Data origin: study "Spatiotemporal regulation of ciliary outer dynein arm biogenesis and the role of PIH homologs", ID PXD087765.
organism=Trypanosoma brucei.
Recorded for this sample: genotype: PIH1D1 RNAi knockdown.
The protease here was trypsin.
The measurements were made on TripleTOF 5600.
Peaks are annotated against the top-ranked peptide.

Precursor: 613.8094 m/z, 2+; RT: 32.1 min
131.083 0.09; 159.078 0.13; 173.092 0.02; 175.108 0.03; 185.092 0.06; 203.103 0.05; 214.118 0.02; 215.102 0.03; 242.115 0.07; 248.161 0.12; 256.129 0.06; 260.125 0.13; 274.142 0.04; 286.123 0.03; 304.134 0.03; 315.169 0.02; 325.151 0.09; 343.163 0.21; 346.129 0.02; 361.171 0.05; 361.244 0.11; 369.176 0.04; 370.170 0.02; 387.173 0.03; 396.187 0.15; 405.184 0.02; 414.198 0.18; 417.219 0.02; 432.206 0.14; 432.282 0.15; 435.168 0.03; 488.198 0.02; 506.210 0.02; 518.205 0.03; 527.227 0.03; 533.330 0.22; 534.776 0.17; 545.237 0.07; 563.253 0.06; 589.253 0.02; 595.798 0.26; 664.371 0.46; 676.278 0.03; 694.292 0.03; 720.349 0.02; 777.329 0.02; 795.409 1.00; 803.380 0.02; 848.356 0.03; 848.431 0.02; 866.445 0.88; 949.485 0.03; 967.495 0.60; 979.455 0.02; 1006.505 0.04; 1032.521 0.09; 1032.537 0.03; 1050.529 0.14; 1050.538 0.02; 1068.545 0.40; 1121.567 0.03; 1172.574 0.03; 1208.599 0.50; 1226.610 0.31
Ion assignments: [(248.161, "y2+ +TK"), (361.244, "y3+ +L"), (432.282, "y4+ +A"), (533.330, "y5+ +T"), (664.371, "y6+ +M"), (795.409, "y7+ +M"), (866.445, "y8+ +A"), (967.495, "y9+ +T"), (1068.545, "y10+ +T"), (534.776, "y10++"), (159.078, "b2+ +SA"), (260.125, "b3+ +T"), (361.171, "b4+ +T"), (432.206, "b5+ +A"), (563.253, "b6+ +M"), (694.292, "b7+ +M"), (979.455, "b10+ +TAL"), (848.431, "y8-H2O+"), (949.485, "y9-H2O+"), (1050.529, "y10-H2O+"), (1121.567, "y11-H2O+"), (242.115, "b3-H2O+"), (343.163, "b4-H2O+"), (414.198, "b5-H2O+"), (545.237, "b6-H2O+"), (676.278, "b7-H2O+"), (777.329, "b8-H2O+"), (131.083, "a2+"), (1226.610, "prec+"), (173.092, "int. AT"), (175.108, "int. TT-CO"), (185.092, "int. TT-H2O"), (203.103, "int. TT"), (256.129, "int. ATT-H2O"), (274.142, "int. ATT"), (286.123, "int. TAM-H2O"), (304.134, "int. TAM"), (405.184, "int. TTAM"), (417.219, "int. MTAL"), (435.168, "int. TAMM")]
Match: SATTAMMTALTK
P(correct): 99%
Competing matches: none
Modified residues: none
Elemental formula: C50H91N13O18S2
Error: -0.3 ppm
Bond coverage: 9 of 11